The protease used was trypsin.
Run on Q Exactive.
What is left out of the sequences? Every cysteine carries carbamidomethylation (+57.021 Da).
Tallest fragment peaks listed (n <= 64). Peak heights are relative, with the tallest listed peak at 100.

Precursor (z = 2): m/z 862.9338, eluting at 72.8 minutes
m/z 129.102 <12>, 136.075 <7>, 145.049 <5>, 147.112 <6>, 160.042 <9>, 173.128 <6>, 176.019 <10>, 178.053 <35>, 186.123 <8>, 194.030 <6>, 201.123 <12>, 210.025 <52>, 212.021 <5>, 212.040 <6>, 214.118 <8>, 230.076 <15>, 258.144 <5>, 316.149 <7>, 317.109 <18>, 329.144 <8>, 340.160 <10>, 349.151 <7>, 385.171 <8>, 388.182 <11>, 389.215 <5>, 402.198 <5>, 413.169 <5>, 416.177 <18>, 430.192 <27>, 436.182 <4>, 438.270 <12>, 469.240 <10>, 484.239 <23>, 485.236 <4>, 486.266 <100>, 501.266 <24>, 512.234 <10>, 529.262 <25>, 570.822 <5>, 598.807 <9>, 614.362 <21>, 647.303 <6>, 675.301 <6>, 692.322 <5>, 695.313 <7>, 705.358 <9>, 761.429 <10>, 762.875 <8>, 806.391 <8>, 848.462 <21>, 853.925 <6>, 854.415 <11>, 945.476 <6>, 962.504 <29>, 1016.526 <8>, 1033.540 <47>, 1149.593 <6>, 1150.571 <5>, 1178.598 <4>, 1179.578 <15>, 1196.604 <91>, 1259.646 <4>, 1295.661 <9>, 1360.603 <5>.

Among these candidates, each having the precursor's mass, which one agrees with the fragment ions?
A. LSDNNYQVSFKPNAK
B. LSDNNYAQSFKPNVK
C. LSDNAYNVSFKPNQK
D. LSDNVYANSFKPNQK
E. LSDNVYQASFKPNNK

D, sequence LSDNVYANSFKPNQK. Matched b and y ion counts: 8 for A, 8 for B, 13 for C, 19 for D and 13 for E.

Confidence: 99%
Fragment matches: 147.112 (y1 +K); 389.215 (y3 +NQ); 486.266 (y4 +P); 614.362 (y5 +K); 761.429 (y6 +F); 848.462 (y7 +S); 962.504 (y8 +N); 1033.540 (y9 +A); 1196.604 (y10 +Y); 598.807 (y10++); 1295.661 (y11 +V); 705.358 (y12++ +N); 762.875 (y13++ +D); 806.391 (y14++ +S); 201.123 (b2 +LS); 316.149 (b3 +D); 430.192 (b4 +N); 529.262 (b5 +V); 692.322 (b6 +Y); 129.102 (y1-H2O); 258.144 (y2-NH3); 469.240 (y4-NH3); 945.476 (y8-NH3); 1178.598 (y10-H2O); 1179.578 (y10-NH3); 413.169 (b4-NH3); 512.234 (b5-NH3); 675.301 (b6-NH3); 173.128 (a2); 402.198 (a4); 501.266 (a5); 853.925 (prec-H2O++); 854.415 (prec-NH3++); 186.123 (int. NV-CO); 214.118 (int. NV); 230.076 (int. DN); 317.109 (int. SDN); 329.144 (int. DNV); 340.160 (int. PNQ); 349.151 (int. YAN); 416.177 (int. SDNV); 436.182 (int. YANS); 136.075 (imm(Y))